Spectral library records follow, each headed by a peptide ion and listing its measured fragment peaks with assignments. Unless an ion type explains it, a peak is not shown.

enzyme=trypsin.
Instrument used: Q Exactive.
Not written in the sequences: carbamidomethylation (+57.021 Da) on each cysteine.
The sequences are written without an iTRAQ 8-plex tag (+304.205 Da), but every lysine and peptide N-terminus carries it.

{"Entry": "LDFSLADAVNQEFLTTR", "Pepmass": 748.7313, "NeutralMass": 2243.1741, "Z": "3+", "mz_array": [1008.512, 637.367, 766.411, 377.213, 175.119, 490.301, 102.055, 1066.564, 1107.575, 1137.588, 894.457, 991.472, 1178.615, 259.140, 372.151, 877.457, 158.093, 276.167], "intensity_array": [100, 80, 67, 63, 61, 53, 47, 45, 34, 34, 30, 30, 15, 15, 14, 14, 12, 10], "assignment": ["y8+", "y5+", "y6+", "y3+", "y1+", "y4+", "E immonium", "b7+", "y9+", "b8+", "y7+", "y8-NH3+", "y10+", "y2-NH3+", "internal NQE", "y7-NH3+", "y1-NH3+", "y2+"]}
Probability correct: 99%

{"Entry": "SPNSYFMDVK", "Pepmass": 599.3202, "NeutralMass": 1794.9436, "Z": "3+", "mz_array": [136.076, 451.315, 392.243, 690.370, 550.385, 104.053, 305.210, 665.412, 853.433, 672.363, 603.338, 796.455, 835.422, 1000.495, 825.437, 943.513, 281.125, 212.103, 299.135, 394.143], "intensity_array": [100, 67, 42, 24, 18, 16, 16, 16, 15, 15, 13, 12, 7, 6, 6, 5, 5, 4, 4, 4], "assignment": ["Y immonium", "y1+", "b1+", "b4+", "y2+", "M immonium", "tag ion", "y3+", "b5+", "b4-H2O+", "b3+", "y4+", "b5-H2O+", "b6+", "a5+", "y5+", "internal PNS-H2O", "internal PN", "internal PNS", "internal FMD"]}
Probability correct: 99%